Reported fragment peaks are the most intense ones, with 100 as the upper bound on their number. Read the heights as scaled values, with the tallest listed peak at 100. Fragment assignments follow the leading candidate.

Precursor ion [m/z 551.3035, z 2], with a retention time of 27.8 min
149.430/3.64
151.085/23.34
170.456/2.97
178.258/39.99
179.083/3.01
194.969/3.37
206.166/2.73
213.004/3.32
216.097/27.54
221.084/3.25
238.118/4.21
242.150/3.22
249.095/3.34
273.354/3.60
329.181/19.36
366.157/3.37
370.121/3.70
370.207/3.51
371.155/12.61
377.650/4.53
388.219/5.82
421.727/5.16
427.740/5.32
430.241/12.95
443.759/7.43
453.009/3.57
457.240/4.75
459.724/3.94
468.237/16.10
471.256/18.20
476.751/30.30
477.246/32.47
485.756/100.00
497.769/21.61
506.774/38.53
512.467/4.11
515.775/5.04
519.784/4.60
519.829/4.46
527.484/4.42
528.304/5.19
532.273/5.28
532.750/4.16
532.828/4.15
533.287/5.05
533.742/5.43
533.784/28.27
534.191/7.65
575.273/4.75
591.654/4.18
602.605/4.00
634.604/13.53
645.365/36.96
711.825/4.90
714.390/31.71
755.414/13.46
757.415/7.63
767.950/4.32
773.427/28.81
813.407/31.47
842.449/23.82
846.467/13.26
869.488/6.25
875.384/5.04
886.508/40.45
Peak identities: 388.219 = y3; 645.365 = y5; 773.427 = y6; 886.508 = y7; 443.759 = y7++; 216.097 = b2; 329.181 = b3; 457.240 = b4; 714.390 = b6; 842.449 = b7; 421.727 = b7++; 485.756 = b8++; 242.150 = y2-H2O; 370.207 = y3-H2O; 755.414 = y6-H2O; 869.488 = y7-NH3; 476.751 = b8-H2O++; 477.246 = b8-NH3++; 471.256 = internal-QLQT
Best match: SQLQTRQQI
Probability: 0.99
Could also be: none
Molecular formula: C45H80N16O16; Precursor error: -1.2 ppm; Cleavages seen: 6 of 8; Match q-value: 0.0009; Measured neutral mass: 1100.592 Da

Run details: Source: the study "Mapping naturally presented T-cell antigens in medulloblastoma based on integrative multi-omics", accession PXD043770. Sample species: Homo sapiens. The spectra come from peptides that were not subjected to protease digestion. Run on Orbitrap Fusion Lumos, fragmented with CID.